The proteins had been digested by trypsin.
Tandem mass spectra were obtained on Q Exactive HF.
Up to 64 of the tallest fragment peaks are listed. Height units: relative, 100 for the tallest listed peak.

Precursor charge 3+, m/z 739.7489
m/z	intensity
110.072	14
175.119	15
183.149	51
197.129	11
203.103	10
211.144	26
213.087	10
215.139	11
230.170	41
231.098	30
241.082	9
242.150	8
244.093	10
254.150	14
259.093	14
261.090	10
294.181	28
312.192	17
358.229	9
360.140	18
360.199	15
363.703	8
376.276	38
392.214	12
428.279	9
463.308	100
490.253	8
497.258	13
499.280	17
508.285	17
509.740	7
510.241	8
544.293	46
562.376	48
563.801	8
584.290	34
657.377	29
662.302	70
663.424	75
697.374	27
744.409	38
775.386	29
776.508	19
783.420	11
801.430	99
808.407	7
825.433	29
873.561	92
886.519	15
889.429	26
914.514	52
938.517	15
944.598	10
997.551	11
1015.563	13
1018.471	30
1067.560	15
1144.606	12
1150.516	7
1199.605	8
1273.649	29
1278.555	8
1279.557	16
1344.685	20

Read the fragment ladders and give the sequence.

With a charge of 3+, the precursor at m/z 739.7489 amounts to 2216.225 Da as a neutral molecule.

y ions read from the C-terminal end; the starting point is water plus a proton (19.018):
y1 376.276: +357.258 = K(+229.16)
y2 463.308: +87.032 = S
y3 562.376: +99.068 = V
y4 663.424: +101.048 = T
y5 776.508: +113.084 = L/I
y6 873.561: +97.053 = P
y7 944.598: +71.037 = A
Between the last y ion and the whole peptide (MH+): 1272.63 = an open gap

Beginning at a proton (1.007), read the b ions from the N-terminus:
b1 358.229: +357.222 = Q with the terminal +229.16
b? 544.293: +186.064 = a mass that would fit W, or A + D, or E + G
b? 657.377: +113.084 = L/I
b? 744.409: +87.032 = S
b? 801.430: +57.021 = G
b? 914.514: +113.084 = L/I
b? 1015.563: +101.049 = T
b? 1144.606: +129.043 = E
b? 1273.649: +129.043 = E
b? 1344.685: +71.036 = A

Reading, N- to C-terminus: (tmt)-Q<186.064>LSGLTEEAPLTVSK(tmt) (unresolved stretches are given as masses). Each L may be isoleucine.

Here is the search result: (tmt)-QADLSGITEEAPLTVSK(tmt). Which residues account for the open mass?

186.064 Da is AD, whose residues add up to 186.064.
Peptide mass: 2216.231 Da (calculated).

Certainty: firm
Annotation: 183.15 is int. PL-CO, 197.13 is int. IT-H2O, 203.10 is int. TE-CO, 211.14 is int. PL, 213.09 is int. TE-H2O, 215.14 is int. IT, 230.17 is intact tag, 231.10 is int. TE, 241.08 is int. EE-H2O, 259.09 is int. EE, 294.18 is int. PLT-H2O, 312.19 is int. PLT, 358.23 is b1, 360.14 is int. TEE, 376.28 is y1, 428.28 is y6-H2O^2, 463.31 is y2, 544.29 is b3, 562.38 is y3, 657.38 is b4, 663.42 is y4, 744.41 is b5, 776.51 is y5, 783.42 is b6-H2O, 801.43 is b6, 873.56 is y6, 886.52 is a7, 914.51 is b7, 944.60 is y7, 997.55 is b8-H2O, 1015.56 is b8, 1144.61 is b9, 1273.65 is b10, 1344.69 is b11
Likely co-fragmented peptide: (tmt)-MEGDLNEMEIQLSHANR, 3+, precursor 739.36. Ions: 175.12 is y1, 360.20 is y3, 490.25 is b2, 497.26 is y4, 584.29 is y5, 662.30 is b4, 697.37 is y6, 775.39 is b5, 825.43 is y7, 889.43 is b6, 938.52 is y8, 1018.47 is b7, 1067.56 is y9, 1278.56 is b9